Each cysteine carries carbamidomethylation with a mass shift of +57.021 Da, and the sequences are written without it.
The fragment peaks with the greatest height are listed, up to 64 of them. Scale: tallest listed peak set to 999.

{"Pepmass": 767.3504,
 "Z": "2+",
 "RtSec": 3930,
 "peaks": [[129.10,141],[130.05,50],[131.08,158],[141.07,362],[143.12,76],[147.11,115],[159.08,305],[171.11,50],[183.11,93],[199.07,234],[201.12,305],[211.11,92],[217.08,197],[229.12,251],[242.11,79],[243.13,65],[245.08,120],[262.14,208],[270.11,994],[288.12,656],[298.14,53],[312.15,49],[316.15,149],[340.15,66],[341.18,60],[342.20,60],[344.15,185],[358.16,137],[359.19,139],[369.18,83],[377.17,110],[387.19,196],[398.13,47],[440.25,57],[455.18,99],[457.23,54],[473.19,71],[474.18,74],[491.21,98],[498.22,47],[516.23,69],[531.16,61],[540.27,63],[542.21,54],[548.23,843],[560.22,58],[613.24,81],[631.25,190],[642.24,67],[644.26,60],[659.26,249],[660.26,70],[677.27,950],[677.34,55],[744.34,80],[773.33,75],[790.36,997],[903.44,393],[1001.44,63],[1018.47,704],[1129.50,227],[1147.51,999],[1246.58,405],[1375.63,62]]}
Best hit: ASEVEDIIEGNDDK
Conf.: very high
Runners-up: -
Precursor error: +1.3 ppm
Intensity explained: 91%
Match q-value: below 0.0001
Observed mass: 1532.686 Da
Peak identities: 147.11 y1, 262.14 y2, 377.17 y3, 491.21 y4, 548.23 y5, 677.27 y6, 790.36 y7, 903.44 y8, 1018.47 y9, 1147.51 y10, 1246.58 y11, 1375.63 y12, 159.08 b2, 288.12 b3, 387.19 b4, 516.23 b5, 631.25 b6, 744.34 b7, 129.10 y1-H2O, 474.18 y4-NH3, 659.26 y6-H2O, 773.33 y7-NH3, 1001.44 y9-NH3, 1129.50 y10-H2O, 141.07 b2-H2O, 270.11 b3-H2O, 369.18 b4-H2O, 498.22 b5-H2O, 613.24 b6-H2O, 131.08 a2, 359.19 a4, 199.07 int. SE-H2O, 201.12 int. EV-CO, 211.11 int. EV-H2O, 217.08 int. SE, 229.12 int. EV, 243.13 int. IE, 245.08 int. ED, 298.14 int. SEV-H2O, 316.15 int. SEV, 340.15 int. EVE-H2O, 342.20 int. DII, 344.15 int. VED, 358.16 int. EVE, 457.23 int. VEDI, 473.19 int. EVED

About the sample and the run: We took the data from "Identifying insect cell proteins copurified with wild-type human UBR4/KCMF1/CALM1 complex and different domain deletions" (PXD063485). This sample is of Trichoplusia ni origin. Conditions of this sample: strain: High Five cells; material: purified recombinant human UBR4/KCMF1/CALM1 complex with copurified insect proteins; extract: HisTrap affinity and size-exclusion purification. Peptides were generated by digestion with trypsin. Note that the data were acquired on Orbitrap Exploris 480 with HCD fragmentation.